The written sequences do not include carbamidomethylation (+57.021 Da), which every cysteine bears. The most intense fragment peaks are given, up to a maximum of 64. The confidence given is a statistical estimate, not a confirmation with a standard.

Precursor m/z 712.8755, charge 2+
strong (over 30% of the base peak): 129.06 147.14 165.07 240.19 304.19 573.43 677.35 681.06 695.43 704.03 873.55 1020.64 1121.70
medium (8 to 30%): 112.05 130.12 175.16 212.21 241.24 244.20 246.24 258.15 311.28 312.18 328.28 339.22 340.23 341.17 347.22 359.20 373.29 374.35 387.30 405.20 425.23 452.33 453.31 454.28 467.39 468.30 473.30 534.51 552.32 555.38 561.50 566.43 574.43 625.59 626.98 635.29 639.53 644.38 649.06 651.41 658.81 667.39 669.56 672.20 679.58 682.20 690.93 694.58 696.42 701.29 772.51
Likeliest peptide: (fo)-M(ox)KTFTAKPETVK - 50% / M(ox)K(fo)TFTAKPETVK - 40%
Too few site-determining ions to place the modification firmly.
Neutral mass: 1423.736 Da
Peak annotations for the first candidate: 129.06 -> y1-H2O | 147.14 -> y1 | 246.24 -> y2 | 304.19 -> b2 | 347.22 -> y3 | 405.20 -> b3 | 552.32 -> b4 | 555.38 -> y5-H2O | 561.50 -> y10^2 | 573.43 -> y5 | 574.43 -> y5 isotope | 625.59 -> y11^2 | 635.29 -> b5-H2O | 704.03 -> p-H2O^2 | 772.51 -> y7 | 873.55 -> y8 | 1020.64 -> y9 | 1121.70 -> y10

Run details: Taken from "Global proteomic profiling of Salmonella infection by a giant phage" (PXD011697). The sample: organism: Salmonella enterica serovar Typhimurium; material: cells; medium: M9CA medium with glucose. Protease used: trypsin. Spectrometer: Orbitrap Fusion Lumos. Fragment m/z values are accurate only to about 0.5.